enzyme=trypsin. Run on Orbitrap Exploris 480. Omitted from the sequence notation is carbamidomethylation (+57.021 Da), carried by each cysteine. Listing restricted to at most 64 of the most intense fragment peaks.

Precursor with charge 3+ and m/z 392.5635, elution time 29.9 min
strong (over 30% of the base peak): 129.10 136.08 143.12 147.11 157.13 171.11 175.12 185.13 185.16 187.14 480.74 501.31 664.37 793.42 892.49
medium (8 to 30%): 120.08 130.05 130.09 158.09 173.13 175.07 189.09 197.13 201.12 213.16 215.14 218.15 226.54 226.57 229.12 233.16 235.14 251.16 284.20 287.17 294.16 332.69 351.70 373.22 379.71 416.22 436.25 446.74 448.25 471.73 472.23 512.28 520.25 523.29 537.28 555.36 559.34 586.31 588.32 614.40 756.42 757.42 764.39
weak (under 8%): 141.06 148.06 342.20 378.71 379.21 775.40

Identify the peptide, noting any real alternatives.
VAIVEYPTRK, 99%

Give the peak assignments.
147.11 y1, 501.31 y4, 251.16 y4^2, 664.37 y5, 332.69 y5^2, 793.42 y6, 892.49 y7, 446.74 y7^2, 171.11 b2, 284.20 b3, 129.10 y1-H2O, 130.09 y1-NH3, 775.40 y6-H2O, 143.12 a2, 342.20 internal IVE, 136.08 Y immonium

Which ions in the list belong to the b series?
b2 and b3.

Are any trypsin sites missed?
Missed after R9; count 1.

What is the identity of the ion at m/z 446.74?
The peak at m/z 446.74 is assigned to y7^2, which represents the last 7 residues (VEYPTRK), charge 2+.